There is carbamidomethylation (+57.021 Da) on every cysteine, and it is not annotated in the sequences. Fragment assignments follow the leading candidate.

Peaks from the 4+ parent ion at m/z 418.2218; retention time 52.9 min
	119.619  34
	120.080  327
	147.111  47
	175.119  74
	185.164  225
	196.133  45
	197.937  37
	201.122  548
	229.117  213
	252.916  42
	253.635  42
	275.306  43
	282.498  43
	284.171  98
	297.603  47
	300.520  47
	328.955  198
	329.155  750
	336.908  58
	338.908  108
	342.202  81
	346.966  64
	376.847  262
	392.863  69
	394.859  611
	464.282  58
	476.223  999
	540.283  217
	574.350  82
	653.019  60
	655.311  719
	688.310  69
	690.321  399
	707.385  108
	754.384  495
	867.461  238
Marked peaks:
120.080 Imm-F
147.111 y1
201.122 internal DI-28
229.117 internal DI
284.171 y2
329.155 b3
342.202 internal DIL
476.223 b4
540.283 y5
655.311 y6
690.321 b6
754.384 y7
867.461 y8
Hits:
* RGDFVDILVDGAQHK - 99%
Monoisotopic mass: 1668.8584 Da
Precursor error: -0.2 ppm

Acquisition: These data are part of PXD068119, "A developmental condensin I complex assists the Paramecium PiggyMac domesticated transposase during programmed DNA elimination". Sample: Paramecium tetraurelia. Proteins were proteolysed with trypsin. Instrument = timsTOF Pro 2.